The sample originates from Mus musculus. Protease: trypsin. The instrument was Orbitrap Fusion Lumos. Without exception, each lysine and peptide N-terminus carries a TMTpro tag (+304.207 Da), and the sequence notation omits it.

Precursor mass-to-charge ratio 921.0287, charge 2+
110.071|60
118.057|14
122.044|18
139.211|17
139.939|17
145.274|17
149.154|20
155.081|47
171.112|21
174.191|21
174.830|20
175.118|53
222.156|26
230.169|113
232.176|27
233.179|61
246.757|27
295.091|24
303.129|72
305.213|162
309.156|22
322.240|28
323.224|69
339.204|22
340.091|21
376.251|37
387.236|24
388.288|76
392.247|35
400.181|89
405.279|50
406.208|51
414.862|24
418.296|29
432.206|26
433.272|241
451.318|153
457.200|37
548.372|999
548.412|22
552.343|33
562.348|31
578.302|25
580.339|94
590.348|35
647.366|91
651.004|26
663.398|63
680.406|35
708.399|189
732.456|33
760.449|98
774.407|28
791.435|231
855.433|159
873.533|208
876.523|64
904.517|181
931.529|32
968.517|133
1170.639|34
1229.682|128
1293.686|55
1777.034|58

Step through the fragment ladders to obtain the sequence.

From precursor m/z 921.0287 and charge 2+, the neutral mass comes to 1840.043 Da.

Beginning at water plus a proton (19.018), read the y ions from the C-terminus:
y1 451.318: +432.300 = K(+304.21)
y2 548.372: +97.054 = P
y3 663.398: +115.026 = D
y5 873.533: +210.135 = a gap, perhaps L/I + P
What is left from the last y ion to MH+: 967.52 = an unassigned stretch

b ions in order from the N-terminus, measured from a proton (1.007):
b1 433.272: +432.265 = Q with the terminal +304.21
b2 580.339: +147.067 = F
b3 708.399: +128.060 = Q
b4 855.433: +147.034 = M(+15.99)
b5 968.517: +113.084 = L/I
b? 1293.686: +325.169 = an unassigned stretch
Delta mass, final b ion to full peptide (MH+ minus water): 529.35 = a gap, perhaps K(+304.21) + P

Result: QFQM[Oxidation]L{210.135}DPK, incomplete where a mass is shown. I and L are not distinguished.

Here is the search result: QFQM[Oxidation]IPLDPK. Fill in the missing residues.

Gap 210.135 -> PL (210.137)
Total: 1840.041 Da calculated, 1840.043 Da from the precursor.

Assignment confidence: very high
Peak labels: cleaved tag 305.213; a1 405.279; b1 433.272; y1 451.318; y2 548.372; a2 552.343; b2 580.339; y3 663.398; a3 680.406; b3 708.399; b4-CH4SO 791.435; b4 855.433; y5 873.533; b5-CH4SO 904.517; b5 968.517; b8-CH4SO 1229.682; b8 1293.686